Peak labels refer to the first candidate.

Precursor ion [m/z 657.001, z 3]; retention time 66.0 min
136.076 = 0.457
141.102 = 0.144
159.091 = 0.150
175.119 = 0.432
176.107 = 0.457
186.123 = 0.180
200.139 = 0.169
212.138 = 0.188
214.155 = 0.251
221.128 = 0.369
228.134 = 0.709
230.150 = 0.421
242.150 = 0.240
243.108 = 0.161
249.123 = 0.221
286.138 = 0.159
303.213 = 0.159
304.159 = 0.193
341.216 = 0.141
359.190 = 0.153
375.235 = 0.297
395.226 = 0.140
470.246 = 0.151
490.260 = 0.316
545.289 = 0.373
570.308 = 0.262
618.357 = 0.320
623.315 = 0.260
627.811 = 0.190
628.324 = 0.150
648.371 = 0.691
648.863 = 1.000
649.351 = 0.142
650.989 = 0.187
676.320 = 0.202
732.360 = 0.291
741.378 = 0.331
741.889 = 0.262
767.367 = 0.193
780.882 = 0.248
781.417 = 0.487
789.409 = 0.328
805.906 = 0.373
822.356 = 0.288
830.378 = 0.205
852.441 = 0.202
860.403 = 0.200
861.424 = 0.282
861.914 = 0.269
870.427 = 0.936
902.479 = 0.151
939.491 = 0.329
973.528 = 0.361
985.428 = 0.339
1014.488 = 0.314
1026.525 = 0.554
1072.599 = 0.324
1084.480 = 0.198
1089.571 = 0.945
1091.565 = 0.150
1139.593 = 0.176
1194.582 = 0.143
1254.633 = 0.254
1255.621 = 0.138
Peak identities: 870.427 -> y15++, 228.134 -> int(NL), 1026.525 -> y9+, 781.417 -> y6+, 136.076 -> imm. Y, 175.119 -> y1+, 230.150 -> b2+, 805.906 -> y14++, 741.378 -> y13++, 939.491 -> y8+, 618.357 -> y5+, 490.260 -> y4+, 375.235 -> y3+, 861.424 -> y15-H2O++, 861.914 -> y15-NH3++, 570.308 -> y10++, 623.315 -> y16+++, 1254.633 -> y11+, 830.378 -> b7+, 852.441 -> y7+, 676.320 -> b12++, 627.811 -> y11++, 212.138 -> b2-H2O+, 650.989 -> precursor-H2O+++, 1139.593 -> y10+, 200.139 -> int(NL-CO), 359.190 -> b3+, 470.246 -> y8++
Best hit: TKEENLDLSSAYKDSLR 0.99
Mods: none
Calculated monoisotopic mass: 1967.9800 Da
Intensity explained: 47%
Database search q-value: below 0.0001
Protein match: Protein NDRG3 (NEMVEDRAFT_v1g208197, A7S803)

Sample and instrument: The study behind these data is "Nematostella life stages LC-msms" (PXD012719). Sample origin: Nematostella vectensis. Digestion protease: trypsin. These are HCD spectra acquired on Q Exactive.